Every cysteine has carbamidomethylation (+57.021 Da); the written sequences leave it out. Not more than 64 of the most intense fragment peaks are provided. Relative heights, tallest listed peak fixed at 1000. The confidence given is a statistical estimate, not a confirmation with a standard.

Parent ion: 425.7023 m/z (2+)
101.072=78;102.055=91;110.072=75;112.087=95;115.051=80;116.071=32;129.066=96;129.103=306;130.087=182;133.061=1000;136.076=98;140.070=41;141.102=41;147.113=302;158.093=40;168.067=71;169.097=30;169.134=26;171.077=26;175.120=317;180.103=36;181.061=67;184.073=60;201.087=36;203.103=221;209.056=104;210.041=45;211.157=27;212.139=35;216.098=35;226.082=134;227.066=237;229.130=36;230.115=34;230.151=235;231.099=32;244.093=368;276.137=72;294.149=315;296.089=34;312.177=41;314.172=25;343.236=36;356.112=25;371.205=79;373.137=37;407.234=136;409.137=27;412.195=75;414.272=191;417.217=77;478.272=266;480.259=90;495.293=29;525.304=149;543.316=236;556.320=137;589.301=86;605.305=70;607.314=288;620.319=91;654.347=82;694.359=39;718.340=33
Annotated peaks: 101.072 is imm. Q, 102.055 is imm. E, 129.103 is y1-H2O, 130.087 is y1-NH3, 147.113 is y1, 216.098 is a2, 226.082 is b2-H2O, 227.066 is b2-NH3, 230.151 is y2-CH4SO, 244.093 is b2, 276.137 is y2-H2O, 294.149 is y2, 314.172 is int. EAL, 343.236 is y3-CH4SO, 356.112 is b3-NH3, 373.137 is b3, 407.234 is y3, 414.272 is y4-CH4SO, 478.272 is y4, 543.316 is y5-CH4SO, 589.301 is y5-H2O, 607.314 is y5, 718.340 is y6-NH3
Call: DQEALM(ox)K (99%)
Modified residues: oxidation on M6
Chemical formula: C34H59N9O14S
Calculated mass: 849.3902 Da
Share of listed intensity explained: 49%
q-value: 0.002

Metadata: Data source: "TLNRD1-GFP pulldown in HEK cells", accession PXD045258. Derived from Homo sapiens. The sample: strain: HEK293T; material: cell lysate; genotype: transient expression of GFP; treatment: GFP bait (control); medium: DMEM with 10% fetal bovine serum; extract: GFP-Trap pulldown. Enzyme used for proteolysis: trypsin. Spectra were recorded on Orbitrap Fusion Lumos using HCD fragmentation.